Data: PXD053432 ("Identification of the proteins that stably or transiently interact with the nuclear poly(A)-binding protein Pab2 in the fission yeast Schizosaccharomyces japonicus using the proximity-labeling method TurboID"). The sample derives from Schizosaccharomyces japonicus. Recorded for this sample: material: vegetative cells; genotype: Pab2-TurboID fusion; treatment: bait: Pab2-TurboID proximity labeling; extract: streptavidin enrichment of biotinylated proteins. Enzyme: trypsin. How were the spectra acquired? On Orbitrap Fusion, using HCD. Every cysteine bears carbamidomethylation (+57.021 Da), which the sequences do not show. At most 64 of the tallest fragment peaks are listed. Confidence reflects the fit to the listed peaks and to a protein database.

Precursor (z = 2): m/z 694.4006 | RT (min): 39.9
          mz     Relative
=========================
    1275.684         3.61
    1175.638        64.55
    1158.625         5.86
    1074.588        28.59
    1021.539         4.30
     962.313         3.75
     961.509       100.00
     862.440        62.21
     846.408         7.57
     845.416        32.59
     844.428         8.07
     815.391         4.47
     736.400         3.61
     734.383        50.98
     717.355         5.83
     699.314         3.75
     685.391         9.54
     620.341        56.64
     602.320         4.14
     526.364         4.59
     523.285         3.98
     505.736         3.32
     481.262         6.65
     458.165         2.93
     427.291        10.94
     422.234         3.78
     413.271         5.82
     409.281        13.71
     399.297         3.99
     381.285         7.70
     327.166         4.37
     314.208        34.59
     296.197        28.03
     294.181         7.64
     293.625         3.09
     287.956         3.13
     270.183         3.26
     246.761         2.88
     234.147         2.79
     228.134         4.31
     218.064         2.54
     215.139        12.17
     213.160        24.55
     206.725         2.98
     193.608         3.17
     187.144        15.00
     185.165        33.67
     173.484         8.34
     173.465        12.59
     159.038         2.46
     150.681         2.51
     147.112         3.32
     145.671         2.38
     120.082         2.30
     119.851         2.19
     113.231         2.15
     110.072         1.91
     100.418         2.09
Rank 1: LVTIVQNPTQFK (0.99)
Modified residues: none
Elemental formula: C64H106N16O18
Mass error: -0.3 ppm
Cleavages seen: 9 of 11
Observed mass: 1386.787 Da
Stretches of unproven order: L1-V2, T9-Q10
Fragment annotation:
120.08,immonium F
147.11,y(1)
185.17,a(2)
187.14,internal TI-28
213.16,b(2)
215.14,internal TI
228.13,internal VQ
294.18,y(2)
296.20,b(3)-18
314.21,b(3)
327.17,internal PTQ
399.30,a(4)
409.28,b(4)-18
427.29,b(4)
481.26,y(8)(2+)
523.29,y(4)
526.36,b(5)
620.34,y(5)
685.39,p-18(2+)
717.36,y(6)-17
734.38,y(6)
844.43,y(7)-18
845.42,y(7)-17
862.44,y(7)
961.51,y(8)
1074.59,y(9)
1158.63,y(10)-17
1175.64,y(10)